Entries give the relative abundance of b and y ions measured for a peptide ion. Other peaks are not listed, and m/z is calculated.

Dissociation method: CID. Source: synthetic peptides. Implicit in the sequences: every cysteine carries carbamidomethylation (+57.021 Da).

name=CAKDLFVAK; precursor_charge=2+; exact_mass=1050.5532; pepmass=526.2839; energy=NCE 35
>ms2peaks
> 147.113 = 1 [y1]
> 218.150 = 44 [y2]
> 232.075 = 16 [b2]
> 238.102 = 3 [b4^2]
> 289.189 = 5 [y5^2]
> 317.218 = 16 [y3]
> 346.703 = 8 [y6^2]
> 360.170 = 16 [b3]
> 368.178 = 6 [b6^2]
> 410.750 = 26 [y7^2]
> 417.713 = 16 [b7^2]
> 446.269 = 27 [y8^2]
> 453.231 = 23 [b8^2]
> 464.287 = 31 [y4]
> 475.197 = 52 [b4]
> 577.371 = 57 [y5]
> 588.281 = 15 [b5]
> 692.398 = 85 [y6]
> 735.349 = 38 [b6]
> 820.493 = 67 [y7]
> 834.418 = 69 [b7]
> 891.530 = 7 [y8]
> 905.455 = 100 [b8]

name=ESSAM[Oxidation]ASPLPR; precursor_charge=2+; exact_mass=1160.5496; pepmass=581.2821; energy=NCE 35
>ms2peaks
> 175.119 = 5 [y1]
> 217.082 = 2 [b2]
> 272.172 = 56 [y2]
> 285.174 = 2 [y5^2]
> 304.114 = 2 [b3]
> 320.692 = 1 [y6^2]
> 375.151 = 3 [b4]
> 385.256 = 8 [y3]
> 394.210 = 6 [y7^2]
> 429.729 = 8 [y8^2]
> 473.245 = 22 [y9^2]
> 482.309 = 100 [y4]
> 516.761 = 6 [y10^2]
> 522.186 = 10 [b5]
> 569.341 = 77 [y5]
> 593.224 = 7 [b6]
> 640.378 = 53 [y6]
> 680.256 = 12 [b7]
> 777.308 = 6 [b8]
> 787.413 = 28 [y7]
> 858.450 = 7 [y8]
> 890.392 = 18 [b9]
> 945.482 = 8 [y9]
> 987.445 = 2 [b10]
> 1032.514 = 24 [y10]

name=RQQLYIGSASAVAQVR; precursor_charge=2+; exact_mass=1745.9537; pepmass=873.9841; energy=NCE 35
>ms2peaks
> 274.187 = 4 [y2]
> 285.167 = 9 [b2]
> 401.233 = 4 [y8^2]
> 402.246 = 13 [y3]
> 413.226 = 13 [b3]
> 473.259 = 20 [y10^2]
> 473.283 = 20 [y4]
> 509.277 = 17 [b9^2]
> 526.310 = 34 [b4]
> 552.793 = 14 [b10^2]
> 572.352 = 24 [y5]
> 588.312 = 8 [b11^2]
> 611.333 = 13 [y12^2]
> 637.846 = 20 [b12^2]
> 643.389 = 16 [y6]
> 667.875 = 8 [y13^2]
> 673.365 = 20 [b13^2]
> 689.373 = 53 [b5]
> 730.421 = 46 [y7]
> 737.394 = 16 [b14^2]
> 786.928 = 63 [b15^2]
> 801.458 = 69 [y8]
> 802.457 = 83 [b6]
> 859.478 = 88 [b7]
> 888.490 = 26 [y9]
> 945.511 = 100 [y10]
> 946.510 = 54 [b8]
> 1017.548 = 29 [b9]
> 1058.595 = 71 [y11]
> 1104.580 = 26 [b10]
> 1175.617 = 60 [b11]
> 1221.659 = 61 [y12]
> 1274.685 = 73 [b12]
> 1334.743 = 33 [y13]
> 1345.722 = 69 [b13]
> 1462.801 = 42 [y14]
> 1473.781 = 43 [b14]
> 1572.849 = 74 [b15]
> 1590.860 = 78 [y15]